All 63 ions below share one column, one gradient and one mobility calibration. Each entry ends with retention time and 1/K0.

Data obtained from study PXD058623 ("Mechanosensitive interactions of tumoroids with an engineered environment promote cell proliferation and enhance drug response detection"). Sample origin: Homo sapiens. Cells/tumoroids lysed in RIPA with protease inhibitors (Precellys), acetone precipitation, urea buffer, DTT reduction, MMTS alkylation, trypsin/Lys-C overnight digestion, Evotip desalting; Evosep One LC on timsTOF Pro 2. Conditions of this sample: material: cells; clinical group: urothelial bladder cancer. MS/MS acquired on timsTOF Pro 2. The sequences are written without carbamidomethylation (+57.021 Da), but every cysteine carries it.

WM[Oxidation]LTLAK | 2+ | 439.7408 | 28.9 min | 0.793
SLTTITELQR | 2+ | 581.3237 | 24.3 min | 0.863
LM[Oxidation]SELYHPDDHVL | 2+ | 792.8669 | 24.5 min | 0.999
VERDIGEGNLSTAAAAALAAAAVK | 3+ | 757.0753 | 36.1 min | 1.012
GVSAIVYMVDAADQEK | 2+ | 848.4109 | 37.4 min | 1.107
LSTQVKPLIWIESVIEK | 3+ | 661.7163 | 42.2 min | 0.819
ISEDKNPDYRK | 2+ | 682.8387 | 5.8 min | 0.935
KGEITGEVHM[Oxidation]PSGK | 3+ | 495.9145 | 7.6 min | 0.761
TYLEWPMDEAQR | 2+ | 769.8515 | 33.0 min | 1.001
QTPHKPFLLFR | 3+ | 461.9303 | 24.6 min | 0.790
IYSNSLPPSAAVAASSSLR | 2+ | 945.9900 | 28.6 min | 1.141
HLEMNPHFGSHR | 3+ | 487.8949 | 11.5 min | 0.775
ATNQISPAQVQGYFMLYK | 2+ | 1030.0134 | 37.6 min | 1.169
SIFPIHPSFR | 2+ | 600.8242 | 30.1 min | 0.882
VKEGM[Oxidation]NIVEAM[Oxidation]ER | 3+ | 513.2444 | 10.4 min | 0.772
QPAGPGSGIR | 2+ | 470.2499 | 8.8 min | 0.762
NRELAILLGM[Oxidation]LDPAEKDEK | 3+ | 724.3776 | 35.7 min | 0.954
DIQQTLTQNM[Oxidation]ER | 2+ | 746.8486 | 18.8 min | 0.959
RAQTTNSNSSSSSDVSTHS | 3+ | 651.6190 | 5.1 min | 0.803
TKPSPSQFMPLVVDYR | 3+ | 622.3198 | 33.3 min | 0.827
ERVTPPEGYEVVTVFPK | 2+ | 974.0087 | 31.0 min | 1.181
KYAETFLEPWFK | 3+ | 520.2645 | 35.8 min | 0.777
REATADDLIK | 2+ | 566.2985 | 13.0 min | 0.845
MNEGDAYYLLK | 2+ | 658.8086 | 29.5 min | 0.961
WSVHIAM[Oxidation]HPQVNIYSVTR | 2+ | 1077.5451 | 28.1 min | 1.199
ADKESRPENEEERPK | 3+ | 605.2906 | 5.1 min | 0.819
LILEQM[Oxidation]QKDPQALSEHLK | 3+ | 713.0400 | 20.9 min | 0.944
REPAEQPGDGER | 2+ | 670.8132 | 5.7 min | 0.922
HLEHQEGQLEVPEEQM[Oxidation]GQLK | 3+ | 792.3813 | 16.1 min | 0.903
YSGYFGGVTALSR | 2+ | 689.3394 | 30.5 min | 0.948
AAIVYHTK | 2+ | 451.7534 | 8.0 min | 0.790
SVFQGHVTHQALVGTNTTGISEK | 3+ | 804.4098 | 18.7 min | 1.009
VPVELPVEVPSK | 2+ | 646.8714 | 31.0 min | 0.930
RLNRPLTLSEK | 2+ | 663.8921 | 11.6 min | 0.950
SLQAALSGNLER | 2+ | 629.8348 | 25.3 min | 0.915
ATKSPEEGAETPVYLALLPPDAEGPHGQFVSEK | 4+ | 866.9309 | 34.3 min | 1.029
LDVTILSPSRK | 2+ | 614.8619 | 24.1 min | 0.923
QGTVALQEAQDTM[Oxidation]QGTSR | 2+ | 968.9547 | 14.5 min | 1.093
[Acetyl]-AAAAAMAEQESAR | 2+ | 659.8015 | 25.1 min | 0.956
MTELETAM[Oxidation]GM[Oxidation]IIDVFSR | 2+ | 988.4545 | 39.4 min | 1.130
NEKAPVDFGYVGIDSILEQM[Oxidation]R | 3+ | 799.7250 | 37.4 min | 1.025
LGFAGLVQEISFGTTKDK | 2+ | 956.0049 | 39.3 min | 1.216
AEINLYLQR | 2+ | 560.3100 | 27.0 min | 0.876
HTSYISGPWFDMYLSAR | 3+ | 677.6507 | 38.4 min | 0.928
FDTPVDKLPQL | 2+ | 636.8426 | 34.5 min | 0.927
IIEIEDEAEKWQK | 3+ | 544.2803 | 26.1 min | 0.842
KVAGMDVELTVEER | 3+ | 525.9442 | 24.4 min | 0.817
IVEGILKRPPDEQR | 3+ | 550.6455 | 15.1 min | 0.817
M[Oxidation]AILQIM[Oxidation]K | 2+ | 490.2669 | 20.0 min | 0.791
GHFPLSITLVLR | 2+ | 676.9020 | 37.3 min | 0.957
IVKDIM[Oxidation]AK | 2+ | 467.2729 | 11.6 min | 0.784
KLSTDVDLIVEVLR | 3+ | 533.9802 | 40.4 min | 0.798
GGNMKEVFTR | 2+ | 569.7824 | 13.1 min | 0.855
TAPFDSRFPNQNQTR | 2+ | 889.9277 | 17.6 min | 1.082
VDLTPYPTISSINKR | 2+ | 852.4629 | 27.2 min | 1.075
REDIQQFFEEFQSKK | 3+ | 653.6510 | 33.9 min | 0.893
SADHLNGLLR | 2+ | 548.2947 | 18.3 min | 0.857
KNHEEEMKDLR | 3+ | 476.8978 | 7.3 min | 0.785
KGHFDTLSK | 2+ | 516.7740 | 7.5 min | 0.817
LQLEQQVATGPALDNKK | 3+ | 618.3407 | 20.4 min | 0.882
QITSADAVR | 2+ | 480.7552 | 10.0 min | 0.783
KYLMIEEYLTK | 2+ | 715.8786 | 32.3 min | 0.966
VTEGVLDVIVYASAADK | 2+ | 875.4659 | 41.0 min | 1.144